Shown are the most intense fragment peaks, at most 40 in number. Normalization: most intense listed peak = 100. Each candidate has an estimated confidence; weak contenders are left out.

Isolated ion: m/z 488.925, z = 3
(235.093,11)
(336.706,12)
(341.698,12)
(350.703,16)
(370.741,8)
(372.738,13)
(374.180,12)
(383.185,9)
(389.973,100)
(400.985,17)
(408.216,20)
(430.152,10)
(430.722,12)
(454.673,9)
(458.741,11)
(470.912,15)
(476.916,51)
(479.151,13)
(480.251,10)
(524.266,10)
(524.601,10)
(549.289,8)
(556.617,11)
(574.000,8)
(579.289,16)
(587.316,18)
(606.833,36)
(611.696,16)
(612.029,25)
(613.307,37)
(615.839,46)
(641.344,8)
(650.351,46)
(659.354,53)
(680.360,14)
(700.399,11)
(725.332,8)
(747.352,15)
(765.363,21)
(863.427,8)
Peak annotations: y(2) 235.093; b(6)-H2O 2+ 341.698; b(6) 2+ 350.703; y(7)-H2O 2+ 374.180; y(7) 2+ 383.185; b(7) 2+ 408.216; y(8)-H2O 2+ 430.722; b(8) 2+ 458.741; y(5) 549.289; b(5) 587.316; b(11)-H2O 2+ 606.833; b(11) 2+ 615.839; b(12)-H2O 2+ 650.351; b(12) 2+ 659.354; b(6) 700.399; y(7)-H2O 747.352; y(7) 765.363
Proposed peptide: IRETSLDTKSVSE
P(correct): 99%
Modified residues: none | Elemental formula: C60H105N17O25 | Calculated monoisotopic mass: 1463.7468 Da | Intensity explained: 45% | Bonds covered: 6 of 12 | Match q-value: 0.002 | Taxon: Homo sapiens | Observed mass: 1463.753 Da | Order not fixed by the main ion series: I1-S5, K9-V11

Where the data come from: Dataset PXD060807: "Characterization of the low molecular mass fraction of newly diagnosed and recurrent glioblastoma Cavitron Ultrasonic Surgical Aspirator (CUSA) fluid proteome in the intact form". The specimen is from Homo sapiens. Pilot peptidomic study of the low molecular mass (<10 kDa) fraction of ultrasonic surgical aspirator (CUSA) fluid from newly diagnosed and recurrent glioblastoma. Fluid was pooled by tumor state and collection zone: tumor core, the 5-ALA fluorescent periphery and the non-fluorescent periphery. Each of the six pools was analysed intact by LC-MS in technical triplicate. Conditions of this sample: material: CUSA fluid from 5-ALA positive periphery; clinical group: newly diagnosed glioblastoma; extract: <10 kDa filtrate, intact peptides (FASP); pooling: pooled across patients. There was no protease digestion in this experiment. Analysis was carried out on LTQ Orbitrap Elite.